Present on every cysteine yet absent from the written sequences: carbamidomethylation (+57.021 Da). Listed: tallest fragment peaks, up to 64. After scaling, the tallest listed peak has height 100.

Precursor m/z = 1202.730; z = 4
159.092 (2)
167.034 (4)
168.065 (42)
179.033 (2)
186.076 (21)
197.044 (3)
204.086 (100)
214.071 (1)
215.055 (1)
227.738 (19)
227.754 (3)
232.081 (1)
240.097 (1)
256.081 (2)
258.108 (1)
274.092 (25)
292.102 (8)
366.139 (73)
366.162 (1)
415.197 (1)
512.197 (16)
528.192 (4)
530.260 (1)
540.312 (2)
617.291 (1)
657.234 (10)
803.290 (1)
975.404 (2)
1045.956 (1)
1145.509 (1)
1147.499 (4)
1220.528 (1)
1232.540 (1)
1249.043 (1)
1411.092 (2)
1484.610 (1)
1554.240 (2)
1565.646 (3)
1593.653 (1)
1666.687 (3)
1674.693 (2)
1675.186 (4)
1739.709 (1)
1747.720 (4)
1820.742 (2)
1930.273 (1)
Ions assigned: 530.260 [y4], 617.291 [y5 +S], 975.404 [y8 +NDE], 1145.509 [y10 +GL], 1232.540 [y11 +S], 415.197 [b3 +LDW], 168.065 [ox HexNAc-2H2O], 186.076 [ox HexNAc-H2O], 204.086 [ox HexNAc], 274.092 [ox NeuAc-H2O], 292.102 [ox NeuAc], 366.139 [ox HexHexNAc], 512.197 [ox HexHexNAcFuc], 528.192 [ox Hex2HexNAc], 657.234 [ox HexHexNAcNeuAc], 1045.956 [Y0 2+], 1147.499 [Y1 2+], 1220.528 [Y1+Fuc 2+], 1249.043 [Y2 2+], 1411.092 [Y4 2+], 159.092 [imm W]
Peptide call: LDWLGN(HexNAc5Hex6Fuc1NeuAc2)CSGLNDESYGYK picked at isotope +1
ID confidence: good, 90%
Modifications: an N-glycan of composition HexNAc5Hex6Fuc1NeuAc2 on N6
Chemical formula: C195H300N30O107S
Backbone bonds with an ion: 6 of 17
Precursor neutral mass: 4806.891 Da (M+1 peak)

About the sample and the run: The proteins had been digested by trypsin. Fragmentation method: HCD.